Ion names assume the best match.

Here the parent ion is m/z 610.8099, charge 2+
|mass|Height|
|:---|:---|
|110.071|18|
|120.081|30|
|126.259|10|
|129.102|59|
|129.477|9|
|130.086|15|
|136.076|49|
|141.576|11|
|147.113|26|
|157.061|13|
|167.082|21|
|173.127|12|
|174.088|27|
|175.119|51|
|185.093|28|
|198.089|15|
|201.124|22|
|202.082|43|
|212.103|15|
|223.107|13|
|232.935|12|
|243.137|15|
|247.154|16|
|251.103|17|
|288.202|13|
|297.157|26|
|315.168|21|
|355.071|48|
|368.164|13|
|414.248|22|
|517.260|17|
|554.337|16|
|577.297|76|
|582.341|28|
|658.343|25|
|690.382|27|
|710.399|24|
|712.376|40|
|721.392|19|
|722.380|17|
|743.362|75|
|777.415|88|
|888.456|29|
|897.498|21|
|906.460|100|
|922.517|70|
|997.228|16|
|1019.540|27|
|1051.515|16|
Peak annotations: 906.460 y8, 777.415 y7, 577.297 y5, 175.119 y1, 202.082 b2, 888.456 y8-H2O, 174.088 a2, 690.382 y6, 1019.540 y9, 297.157 b3-H2O, 315.168 b3
Likeliest peptide: NSLESISSIDR
Confidence: very strong, 99%
Alternatives: none
Modified residues: none
Molecular formula: C49H85N15O21
Calculated monoisotopic mass: 1219.6044 Da
Mass error: +0.7 ppm
Explained intensity: 36%
Backbone bonds with an ion: 6 of 10
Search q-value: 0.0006
Protein's organism: Homo sapiens
Stretches of unproven order: N1-S2, S7-D10

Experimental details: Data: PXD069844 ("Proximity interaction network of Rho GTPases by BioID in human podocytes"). Sample organism: Homo sapiens. Sample details: material: immortalized podocytes, streptavidin pulldown; treatment: BioID bait Rac1; genotype: nucleotide-free mutant. Peptides were generated by digestion with trypsin. Mass spectrometer used: Orbitrap Fusion.